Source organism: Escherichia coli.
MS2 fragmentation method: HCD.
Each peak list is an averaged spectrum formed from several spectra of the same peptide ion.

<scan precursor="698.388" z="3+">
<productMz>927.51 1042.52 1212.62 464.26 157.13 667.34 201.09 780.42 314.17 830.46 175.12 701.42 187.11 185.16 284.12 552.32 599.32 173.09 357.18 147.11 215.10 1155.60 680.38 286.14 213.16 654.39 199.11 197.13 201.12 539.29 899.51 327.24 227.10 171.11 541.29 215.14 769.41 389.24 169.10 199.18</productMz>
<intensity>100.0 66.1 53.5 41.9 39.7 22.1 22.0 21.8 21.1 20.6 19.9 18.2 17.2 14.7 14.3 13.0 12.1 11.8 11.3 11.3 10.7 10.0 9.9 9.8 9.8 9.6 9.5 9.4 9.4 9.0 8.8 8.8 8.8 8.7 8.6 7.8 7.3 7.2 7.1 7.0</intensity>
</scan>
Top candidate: AEIVQLDLGNLPEGALALEK (99%)
Mods: none | Formula: C93H157N23O31 | Share of listed intensity explained: 44% | Backbone bonds with an ion: 10 of 19 | Protein: Uncharacterized oxidoreductase YohF (yohF, P33368) | Residues: 54-73 | Taxon: Escherichia coli | Order taken from the database: A1-E2, V4-Q5, L8-L11, G14-A17, L18-E19
Explained peaks: y9 (927.51); y9(2+) (464.26); b2 (201.09); b3 (314.17); y8 (830.46); y7 (701.42); int PEG (284.12); a2 (173.09); int QLD (357.18); y1 (147.11); int DLG (286.14); b6 (654.39); int PEGALA (539.29); b5 (541.29); b7 (769.41); y3 (389.24)